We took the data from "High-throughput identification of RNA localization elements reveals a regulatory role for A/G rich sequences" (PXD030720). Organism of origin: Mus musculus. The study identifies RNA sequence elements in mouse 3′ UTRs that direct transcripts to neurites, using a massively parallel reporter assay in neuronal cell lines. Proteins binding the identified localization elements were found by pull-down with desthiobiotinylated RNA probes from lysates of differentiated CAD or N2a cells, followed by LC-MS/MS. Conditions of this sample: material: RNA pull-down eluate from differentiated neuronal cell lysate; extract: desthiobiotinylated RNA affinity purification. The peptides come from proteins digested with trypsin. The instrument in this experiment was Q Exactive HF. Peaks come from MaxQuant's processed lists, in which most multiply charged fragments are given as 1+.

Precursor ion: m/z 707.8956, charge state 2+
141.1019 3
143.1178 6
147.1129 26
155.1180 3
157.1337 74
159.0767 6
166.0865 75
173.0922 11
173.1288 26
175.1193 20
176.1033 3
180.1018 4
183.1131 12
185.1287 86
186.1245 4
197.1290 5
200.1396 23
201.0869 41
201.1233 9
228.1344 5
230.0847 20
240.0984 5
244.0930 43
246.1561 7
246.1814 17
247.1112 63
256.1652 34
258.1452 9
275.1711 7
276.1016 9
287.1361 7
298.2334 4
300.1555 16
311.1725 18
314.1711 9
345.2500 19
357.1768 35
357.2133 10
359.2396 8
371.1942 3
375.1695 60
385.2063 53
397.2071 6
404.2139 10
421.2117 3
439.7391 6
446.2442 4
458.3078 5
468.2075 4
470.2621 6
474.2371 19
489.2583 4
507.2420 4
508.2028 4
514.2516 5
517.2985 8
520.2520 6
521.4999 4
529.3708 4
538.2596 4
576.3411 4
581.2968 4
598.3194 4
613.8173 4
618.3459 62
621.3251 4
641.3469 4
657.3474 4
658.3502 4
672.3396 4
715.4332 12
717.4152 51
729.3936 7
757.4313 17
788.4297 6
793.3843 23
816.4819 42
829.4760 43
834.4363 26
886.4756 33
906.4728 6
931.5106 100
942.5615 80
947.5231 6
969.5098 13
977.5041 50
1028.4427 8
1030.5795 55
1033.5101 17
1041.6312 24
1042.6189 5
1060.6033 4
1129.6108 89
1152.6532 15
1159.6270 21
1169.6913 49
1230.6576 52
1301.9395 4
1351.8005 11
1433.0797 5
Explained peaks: y(8)+ at 931.51; b(2)+ at 185.13; a(2)+ at 157.13; y(5)+ at 618.35; y(9)+ at 1030.58; b(4)+ at 385.21; y(11)+ at 1230.66; y(6)+ at 717.42; y(7)+ at 816.48; b(3)+ at 256.17; y(1)+ at 147.11; y(10)+ at 1159.63; int. AEV at 300.16; y(3)+ at 404.21; a(4)+ at 357.21; y(2)-NH3+ at 258.15; int. LAE at 314.17; y(4)+ at 517.30; y(2)+ at 275.17; b(6)-H2O+ at 581.30; int. LEQ at 371.19
Possible peptides:
#1 ALAEVDVVTLEQK - 99%
Mods: none | Molecular formula: C62H107N15O22 | Theoretical neutral mass: 1413.7715 Da | Share of listed intensity explained: 37% | Backbone bonds with an ion: 11 of 12 | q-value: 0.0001 | Protein's organism: Mus musculus | Observed mass: 1413.777 Da